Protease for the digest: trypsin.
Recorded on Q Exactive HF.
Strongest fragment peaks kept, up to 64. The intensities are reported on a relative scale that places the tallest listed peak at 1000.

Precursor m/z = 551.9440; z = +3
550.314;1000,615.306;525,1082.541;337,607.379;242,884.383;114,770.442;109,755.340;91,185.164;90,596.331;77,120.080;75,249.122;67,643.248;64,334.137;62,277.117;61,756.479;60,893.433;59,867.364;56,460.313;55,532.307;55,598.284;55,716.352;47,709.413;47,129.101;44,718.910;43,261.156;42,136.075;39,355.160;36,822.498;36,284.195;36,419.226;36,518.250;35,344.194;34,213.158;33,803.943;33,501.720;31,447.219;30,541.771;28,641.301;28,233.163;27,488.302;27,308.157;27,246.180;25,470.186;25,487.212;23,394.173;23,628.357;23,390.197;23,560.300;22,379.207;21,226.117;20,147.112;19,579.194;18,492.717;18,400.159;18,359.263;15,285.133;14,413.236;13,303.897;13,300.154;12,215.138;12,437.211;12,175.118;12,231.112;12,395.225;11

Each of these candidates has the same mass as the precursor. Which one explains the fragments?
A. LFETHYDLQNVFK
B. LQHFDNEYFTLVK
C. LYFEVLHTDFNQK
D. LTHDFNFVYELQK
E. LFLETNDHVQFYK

Chosen: B (LQHFDNEYFTLVK).

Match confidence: almost certain, 99%
Annotation: 120.080 = Imm-F; 129.101 = y1-H2O+; 136.075 = Imm-Y; 147.112 = y1+; 246.180 = y2+; 359.263 = y3+; 379.207 = b3+; 400.159 = int. HFD; 460.313 = y4+; 607.379 = y5+; 641.301 = b5+; 755.340 = b6+; 770.442 = y6+; 867.364 = b7-NH3+; 884.383 = b7+